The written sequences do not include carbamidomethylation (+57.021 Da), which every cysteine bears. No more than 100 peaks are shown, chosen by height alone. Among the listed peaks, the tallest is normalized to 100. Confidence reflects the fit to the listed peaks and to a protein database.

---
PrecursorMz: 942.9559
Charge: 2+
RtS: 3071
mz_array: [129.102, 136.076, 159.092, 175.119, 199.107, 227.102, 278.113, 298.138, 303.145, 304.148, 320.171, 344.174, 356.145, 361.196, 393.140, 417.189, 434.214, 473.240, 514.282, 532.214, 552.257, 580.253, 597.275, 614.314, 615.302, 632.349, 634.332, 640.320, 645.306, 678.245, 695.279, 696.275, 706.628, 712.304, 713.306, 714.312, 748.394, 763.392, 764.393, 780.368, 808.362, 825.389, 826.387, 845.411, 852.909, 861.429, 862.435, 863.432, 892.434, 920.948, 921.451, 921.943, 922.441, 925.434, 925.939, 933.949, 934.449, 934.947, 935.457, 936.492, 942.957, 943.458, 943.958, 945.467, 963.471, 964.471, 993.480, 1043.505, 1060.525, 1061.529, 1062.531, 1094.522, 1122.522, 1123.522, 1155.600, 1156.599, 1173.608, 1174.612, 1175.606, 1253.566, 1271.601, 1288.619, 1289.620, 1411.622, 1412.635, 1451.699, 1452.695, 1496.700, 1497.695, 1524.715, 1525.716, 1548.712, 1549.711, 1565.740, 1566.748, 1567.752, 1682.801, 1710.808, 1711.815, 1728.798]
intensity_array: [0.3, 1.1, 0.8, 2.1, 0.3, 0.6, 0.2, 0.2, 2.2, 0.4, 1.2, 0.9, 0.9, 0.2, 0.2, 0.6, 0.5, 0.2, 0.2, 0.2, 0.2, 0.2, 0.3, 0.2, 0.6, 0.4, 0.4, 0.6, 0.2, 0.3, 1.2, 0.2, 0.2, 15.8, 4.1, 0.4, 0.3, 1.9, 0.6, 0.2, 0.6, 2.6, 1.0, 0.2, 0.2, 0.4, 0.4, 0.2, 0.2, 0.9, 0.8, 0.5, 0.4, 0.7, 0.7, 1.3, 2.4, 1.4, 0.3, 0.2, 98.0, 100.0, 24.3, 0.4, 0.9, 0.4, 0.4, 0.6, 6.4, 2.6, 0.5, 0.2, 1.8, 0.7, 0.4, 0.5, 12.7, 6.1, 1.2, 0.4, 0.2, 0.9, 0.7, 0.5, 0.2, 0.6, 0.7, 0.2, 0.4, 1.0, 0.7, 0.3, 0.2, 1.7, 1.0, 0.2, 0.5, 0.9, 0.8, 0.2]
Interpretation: YRNYDIPAEMTGLWR (99%)
Chemical formula: C85H125N23O24S
Calculated monoisotopic mass: 1883.8989 Da
Mass error: -0.9 ppm
Source protein: Chloride intracellular channel protein 5 (CLIC5, Q9NZA1)
Protein positions: 361-375
Organism: Homo sapiens
Stretches of unproven order: T11-G12
Fragment assignments:
mz,ion
175.12,y1
361.20,y2
632.35,y5
763.39,y6
892.43,y7
963.47,y8
1060.53,y9
1173.61,y10
1451.70,y12
1565.74,y13
861.43,y14^2
320.17,b2
434.21,b3
597.28,b4
712.30,b5
825.39,b6
993.48,b8
1122.52,b9
1253.57,b10
1411.62,b12
1524.72,b13
1710.81,b14
344.17,y2-NH3
514.28,y4-NH3
945.47,y8-H2O
1043.51,y9-NH3
1155.60,y10-H2O
1271.60,y11-NH3
1548.71,y13-NH3
852.91,y14-NH3^2
303.15,b2-NH3
417.19,b3-NH3
580.25,b4-NH3
695.28,b5-NH3
808.36,b6-NH3
1094.52,a9
1682.80,a14
933.95,parent-H2O^2
934.45,parent-NH3^2
942.96,parent^2
278.11,int. NY
298.14,int. PAE
393.14,int. NYD
136.08,Imm-Y
159.09,Imm-W
304.15,b2-NH3 isotope
713.31,b5 isotope
714.31,b5 2nd isotope
764.39,y6 isotope
826.39,b6 isotope
934.95,parent-NH3^2 isotope
935.46,parent-NH3^2 2nd isotope
943.46,parent^2 isotope
943.96,parent^2 2nd isotope
964.47,y8 isotope
1061.53,y9 isotope
1062.53,y9 2nd isotope
1123.52,b9 isotope
1156.60,y10-H2O isotope
1174.61,y10 isotope
1175.61,y10 2nd isotope
1412.64,b12 isotope
1452.70,y12 isotope
1525.72,b13 isotope
1549.71,y13-NH3 isotope
1566.75,y13 isotope
1567.75,y13 2nd isotope
1711.82,b14 isotope

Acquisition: Sample species: Homo sapiens. The enzyme used for digestion was trypsin. The spectra were recorded with HCD fragmentation.